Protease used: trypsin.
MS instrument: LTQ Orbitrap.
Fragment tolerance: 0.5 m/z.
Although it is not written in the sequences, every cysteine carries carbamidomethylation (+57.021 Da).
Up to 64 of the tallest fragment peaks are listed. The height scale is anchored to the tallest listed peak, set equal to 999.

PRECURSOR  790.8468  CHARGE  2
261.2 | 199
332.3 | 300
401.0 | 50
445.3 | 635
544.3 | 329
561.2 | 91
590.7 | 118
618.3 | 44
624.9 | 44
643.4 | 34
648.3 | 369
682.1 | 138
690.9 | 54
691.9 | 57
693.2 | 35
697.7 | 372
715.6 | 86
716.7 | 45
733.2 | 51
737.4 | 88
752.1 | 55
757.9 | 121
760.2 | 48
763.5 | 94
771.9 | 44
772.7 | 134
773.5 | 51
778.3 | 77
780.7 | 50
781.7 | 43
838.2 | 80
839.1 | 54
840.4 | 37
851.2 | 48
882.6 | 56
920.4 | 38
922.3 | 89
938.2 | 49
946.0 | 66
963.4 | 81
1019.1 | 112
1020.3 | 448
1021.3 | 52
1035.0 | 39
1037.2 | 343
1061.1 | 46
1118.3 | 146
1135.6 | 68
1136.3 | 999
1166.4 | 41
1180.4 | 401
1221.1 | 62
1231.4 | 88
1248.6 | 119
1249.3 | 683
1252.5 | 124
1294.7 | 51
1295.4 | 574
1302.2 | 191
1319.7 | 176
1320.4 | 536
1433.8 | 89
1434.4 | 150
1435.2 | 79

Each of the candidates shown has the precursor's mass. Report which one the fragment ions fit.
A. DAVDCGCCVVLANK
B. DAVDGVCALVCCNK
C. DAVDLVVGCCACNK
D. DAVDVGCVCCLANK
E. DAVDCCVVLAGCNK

Selected: A, DAVDCGCCVVLANK. b and y ion matches: 23 for A, 10 for B, 10 for C, 14 for D and 12 for E.

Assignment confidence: 99%
Fragment ions: 261.2 y2, 332.3 y3, 445.3 y4, 544.3 y5, 643.4 y6, 963.4 y8, 1020.3 y9, 1180.4 y10, 590.7 y10++, 1295.4 y11, 648.3 y11++, 697.7 y12++, 733.2 y13++, 401.0 b4, 561.2 b5, 618.3 b6, 778.3 b7, 938.2 b8, 1037.2 b9, 1136.3 b10, 1249.3 b11, 1320.4 b12, 1434.4 b13, 760.2 b7-H2O, 1019.1 b9-H2O, 1118.3 b10-H2O, 1231.4 b11-H2O, 1021.3 y9 isotope, 1435.2 b13 isotope